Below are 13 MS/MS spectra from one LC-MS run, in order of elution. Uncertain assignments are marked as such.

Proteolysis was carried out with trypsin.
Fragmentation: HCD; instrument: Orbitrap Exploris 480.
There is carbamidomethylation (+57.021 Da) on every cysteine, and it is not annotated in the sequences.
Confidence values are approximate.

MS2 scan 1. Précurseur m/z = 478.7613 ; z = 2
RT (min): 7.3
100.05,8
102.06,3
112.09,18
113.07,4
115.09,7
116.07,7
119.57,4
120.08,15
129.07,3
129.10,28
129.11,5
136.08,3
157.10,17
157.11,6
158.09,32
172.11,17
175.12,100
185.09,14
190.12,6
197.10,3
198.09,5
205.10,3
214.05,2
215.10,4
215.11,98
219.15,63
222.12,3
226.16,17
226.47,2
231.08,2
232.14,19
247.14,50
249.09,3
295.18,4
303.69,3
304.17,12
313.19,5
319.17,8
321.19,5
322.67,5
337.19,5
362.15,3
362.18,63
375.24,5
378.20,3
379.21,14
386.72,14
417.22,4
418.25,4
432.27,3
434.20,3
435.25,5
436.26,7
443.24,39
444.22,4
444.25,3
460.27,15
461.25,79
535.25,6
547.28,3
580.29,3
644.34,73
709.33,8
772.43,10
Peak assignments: none
Peptide: no reliable match

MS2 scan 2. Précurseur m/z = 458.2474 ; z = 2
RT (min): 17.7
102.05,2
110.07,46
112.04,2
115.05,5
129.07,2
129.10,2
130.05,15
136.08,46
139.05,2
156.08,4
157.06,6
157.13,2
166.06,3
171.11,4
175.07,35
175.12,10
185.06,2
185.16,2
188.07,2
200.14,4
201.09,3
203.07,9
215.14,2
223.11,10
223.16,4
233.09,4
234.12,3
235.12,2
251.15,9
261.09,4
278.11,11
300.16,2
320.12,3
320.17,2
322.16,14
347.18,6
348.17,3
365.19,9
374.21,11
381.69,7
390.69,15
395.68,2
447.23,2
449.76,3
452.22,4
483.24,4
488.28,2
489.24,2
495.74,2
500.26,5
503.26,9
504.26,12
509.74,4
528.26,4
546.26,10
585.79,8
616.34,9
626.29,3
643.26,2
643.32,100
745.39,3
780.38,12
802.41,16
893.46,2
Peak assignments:
y_1	175.12
y_4	488.28
y_5	616.34
y_6	745.39
y_7	802.41
b_2	171.11
b_3	300.16
Imm-E	102.05
Peptide: IGEQELAR [0.75]

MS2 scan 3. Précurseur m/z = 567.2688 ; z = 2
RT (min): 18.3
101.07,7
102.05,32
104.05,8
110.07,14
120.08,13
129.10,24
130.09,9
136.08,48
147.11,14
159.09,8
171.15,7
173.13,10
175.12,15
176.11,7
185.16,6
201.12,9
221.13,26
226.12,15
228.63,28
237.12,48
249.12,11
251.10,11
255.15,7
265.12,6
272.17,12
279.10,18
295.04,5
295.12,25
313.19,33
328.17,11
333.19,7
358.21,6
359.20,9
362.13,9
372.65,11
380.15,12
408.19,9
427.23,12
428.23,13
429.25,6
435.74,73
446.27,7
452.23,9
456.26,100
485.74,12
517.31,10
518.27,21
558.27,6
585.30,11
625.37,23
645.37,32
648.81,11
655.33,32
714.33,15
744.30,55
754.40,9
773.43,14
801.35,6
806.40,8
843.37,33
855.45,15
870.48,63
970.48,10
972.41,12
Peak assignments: none
Peptide: no reliable match

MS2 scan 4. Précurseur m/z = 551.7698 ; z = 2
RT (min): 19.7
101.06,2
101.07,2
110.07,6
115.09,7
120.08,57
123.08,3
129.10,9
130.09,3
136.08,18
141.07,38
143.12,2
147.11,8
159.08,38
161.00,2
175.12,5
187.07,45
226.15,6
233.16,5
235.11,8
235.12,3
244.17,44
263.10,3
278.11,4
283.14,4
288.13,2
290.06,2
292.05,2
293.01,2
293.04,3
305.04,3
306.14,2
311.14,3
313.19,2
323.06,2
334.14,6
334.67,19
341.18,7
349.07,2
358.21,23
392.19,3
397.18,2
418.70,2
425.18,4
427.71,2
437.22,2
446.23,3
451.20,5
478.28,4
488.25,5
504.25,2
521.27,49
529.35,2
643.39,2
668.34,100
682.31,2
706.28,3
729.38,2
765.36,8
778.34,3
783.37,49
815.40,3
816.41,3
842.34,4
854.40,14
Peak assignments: none
Peptide: unassigned

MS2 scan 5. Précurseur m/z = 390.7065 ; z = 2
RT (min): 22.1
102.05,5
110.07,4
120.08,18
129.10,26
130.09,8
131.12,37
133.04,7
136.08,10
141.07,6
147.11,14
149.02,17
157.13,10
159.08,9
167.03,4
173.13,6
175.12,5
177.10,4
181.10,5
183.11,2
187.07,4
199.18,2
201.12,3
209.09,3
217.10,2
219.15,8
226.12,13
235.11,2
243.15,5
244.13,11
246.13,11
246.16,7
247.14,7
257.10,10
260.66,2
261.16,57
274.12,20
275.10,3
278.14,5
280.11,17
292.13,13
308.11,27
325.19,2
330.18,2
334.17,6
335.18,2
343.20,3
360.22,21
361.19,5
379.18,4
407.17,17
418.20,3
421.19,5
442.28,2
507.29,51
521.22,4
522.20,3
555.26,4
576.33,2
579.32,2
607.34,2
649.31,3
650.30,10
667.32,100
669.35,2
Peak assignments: none
Peptide: unidentified

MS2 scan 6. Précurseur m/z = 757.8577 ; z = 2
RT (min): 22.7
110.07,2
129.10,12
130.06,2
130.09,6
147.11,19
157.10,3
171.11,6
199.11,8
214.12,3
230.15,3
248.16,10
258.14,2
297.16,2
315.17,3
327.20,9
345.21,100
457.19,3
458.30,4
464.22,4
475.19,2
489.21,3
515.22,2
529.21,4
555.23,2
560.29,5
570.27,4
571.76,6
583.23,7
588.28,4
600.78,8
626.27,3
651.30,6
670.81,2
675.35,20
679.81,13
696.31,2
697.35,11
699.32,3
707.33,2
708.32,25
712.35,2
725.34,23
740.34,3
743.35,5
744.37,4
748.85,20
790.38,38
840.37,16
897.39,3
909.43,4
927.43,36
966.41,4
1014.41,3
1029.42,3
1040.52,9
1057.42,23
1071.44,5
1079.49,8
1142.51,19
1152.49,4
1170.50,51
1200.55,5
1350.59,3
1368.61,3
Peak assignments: none
Peptide: not identified

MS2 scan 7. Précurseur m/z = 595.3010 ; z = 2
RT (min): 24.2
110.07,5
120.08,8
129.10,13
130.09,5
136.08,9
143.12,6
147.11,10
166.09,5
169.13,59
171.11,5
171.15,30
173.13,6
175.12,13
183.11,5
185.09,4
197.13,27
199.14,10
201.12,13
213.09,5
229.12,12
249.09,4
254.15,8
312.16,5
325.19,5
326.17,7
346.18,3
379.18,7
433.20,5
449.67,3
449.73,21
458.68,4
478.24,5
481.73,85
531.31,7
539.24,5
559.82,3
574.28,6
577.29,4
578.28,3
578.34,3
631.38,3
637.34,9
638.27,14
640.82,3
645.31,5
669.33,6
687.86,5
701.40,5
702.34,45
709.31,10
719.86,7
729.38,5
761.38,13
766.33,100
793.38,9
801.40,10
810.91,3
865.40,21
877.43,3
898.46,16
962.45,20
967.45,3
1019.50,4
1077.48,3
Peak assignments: none
Peptide: unknown

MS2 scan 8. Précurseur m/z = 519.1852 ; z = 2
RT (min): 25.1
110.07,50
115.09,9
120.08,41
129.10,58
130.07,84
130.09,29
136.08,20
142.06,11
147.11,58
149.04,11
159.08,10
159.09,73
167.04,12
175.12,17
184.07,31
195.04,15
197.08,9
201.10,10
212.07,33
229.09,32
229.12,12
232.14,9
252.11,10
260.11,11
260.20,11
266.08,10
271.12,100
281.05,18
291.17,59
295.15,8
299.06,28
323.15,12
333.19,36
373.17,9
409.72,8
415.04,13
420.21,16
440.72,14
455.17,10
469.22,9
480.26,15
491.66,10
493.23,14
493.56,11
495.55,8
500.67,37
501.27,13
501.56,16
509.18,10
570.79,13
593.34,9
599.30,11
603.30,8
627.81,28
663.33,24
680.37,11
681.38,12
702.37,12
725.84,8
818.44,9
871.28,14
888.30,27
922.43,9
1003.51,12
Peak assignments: none
Peptide: no reliable match

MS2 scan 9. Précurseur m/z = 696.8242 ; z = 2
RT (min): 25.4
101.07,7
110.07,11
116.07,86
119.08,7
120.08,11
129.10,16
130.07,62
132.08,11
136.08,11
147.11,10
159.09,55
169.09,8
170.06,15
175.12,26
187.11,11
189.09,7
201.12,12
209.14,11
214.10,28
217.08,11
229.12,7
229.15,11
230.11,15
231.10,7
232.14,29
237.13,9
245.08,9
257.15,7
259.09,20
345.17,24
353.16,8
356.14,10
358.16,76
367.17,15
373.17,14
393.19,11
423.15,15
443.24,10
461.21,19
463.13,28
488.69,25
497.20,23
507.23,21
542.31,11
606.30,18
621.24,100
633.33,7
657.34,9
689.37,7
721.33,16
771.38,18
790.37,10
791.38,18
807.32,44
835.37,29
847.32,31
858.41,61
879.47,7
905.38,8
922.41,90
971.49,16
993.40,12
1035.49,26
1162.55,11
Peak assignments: none
Peptide: no confident match

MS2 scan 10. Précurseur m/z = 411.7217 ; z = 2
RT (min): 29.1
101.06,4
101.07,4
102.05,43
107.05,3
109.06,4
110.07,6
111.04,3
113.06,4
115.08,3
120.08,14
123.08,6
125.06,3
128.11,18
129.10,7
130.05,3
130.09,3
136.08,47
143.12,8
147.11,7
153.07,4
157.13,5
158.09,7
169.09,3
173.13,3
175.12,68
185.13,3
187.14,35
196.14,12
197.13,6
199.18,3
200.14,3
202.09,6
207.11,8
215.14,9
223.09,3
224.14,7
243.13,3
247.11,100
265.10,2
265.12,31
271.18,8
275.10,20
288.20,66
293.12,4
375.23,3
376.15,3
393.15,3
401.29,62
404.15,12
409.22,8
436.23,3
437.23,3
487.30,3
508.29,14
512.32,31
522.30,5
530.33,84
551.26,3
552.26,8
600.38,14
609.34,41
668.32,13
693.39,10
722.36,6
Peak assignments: none
Peptide: unknown

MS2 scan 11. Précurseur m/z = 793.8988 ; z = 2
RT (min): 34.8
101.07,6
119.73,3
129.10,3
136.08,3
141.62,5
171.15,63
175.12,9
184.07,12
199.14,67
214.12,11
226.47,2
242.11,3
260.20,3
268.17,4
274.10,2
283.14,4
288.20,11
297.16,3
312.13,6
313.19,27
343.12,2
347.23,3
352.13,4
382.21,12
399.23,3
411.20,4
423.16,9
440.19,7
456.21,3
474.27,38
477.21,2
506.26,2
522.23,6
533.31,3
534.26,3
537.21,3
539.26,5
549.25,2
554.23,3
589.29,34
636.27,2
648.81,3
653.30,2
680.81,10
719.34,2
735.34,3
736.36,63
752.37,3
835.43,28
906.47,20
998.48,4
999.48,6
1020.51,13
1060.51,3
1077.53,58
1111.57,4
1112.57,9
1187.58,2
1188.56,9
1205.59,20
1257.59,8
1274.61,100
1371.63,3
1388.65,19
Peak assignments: none
Peptide: no confident match

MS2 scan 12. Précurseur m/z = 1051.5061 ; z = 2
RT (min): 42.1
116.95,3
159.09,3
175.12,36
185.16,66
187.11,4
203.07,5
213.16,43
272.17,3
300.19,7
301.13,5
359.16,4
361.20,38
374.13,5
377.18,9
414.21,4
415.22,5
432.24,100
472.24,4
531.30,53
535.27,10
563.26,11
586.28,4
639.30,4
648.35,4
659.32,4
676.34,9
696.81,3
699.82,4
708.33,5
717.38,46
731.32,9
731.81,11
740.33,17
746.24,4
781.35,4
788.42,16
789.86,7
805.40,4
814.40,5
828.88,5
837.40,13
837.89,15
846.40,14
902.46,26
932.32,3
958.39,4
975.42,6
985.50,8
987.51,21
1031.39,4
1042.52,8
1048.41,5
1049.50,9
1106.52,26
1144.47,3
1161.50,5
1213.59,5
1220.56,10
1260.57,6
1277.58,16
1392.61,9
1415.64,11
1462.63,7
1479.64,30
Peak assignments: none
Peptide: no peptide assigned

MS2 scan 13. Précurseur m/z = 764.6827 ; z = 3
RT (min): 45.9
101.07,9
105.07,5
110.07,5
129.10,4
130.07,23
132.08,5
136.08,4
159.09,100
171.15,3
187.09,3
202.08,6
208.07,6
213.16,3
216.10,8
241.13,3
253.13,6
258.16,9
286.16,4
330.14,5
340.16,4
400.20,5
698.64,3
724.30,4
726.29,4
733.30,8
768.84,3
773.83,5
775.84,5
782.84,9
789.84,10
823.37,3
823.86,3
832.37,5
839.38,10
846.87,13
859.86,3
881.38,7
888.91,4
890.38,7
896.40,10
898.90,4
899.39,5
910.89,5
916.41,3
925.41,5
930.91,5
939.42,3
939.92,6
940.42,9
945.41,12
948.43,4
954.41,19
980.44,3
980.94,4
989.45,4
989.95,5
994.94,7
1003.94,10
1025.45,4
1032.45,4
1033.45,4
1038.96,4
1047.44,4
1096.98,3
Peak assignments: none
Peptide: no reliable match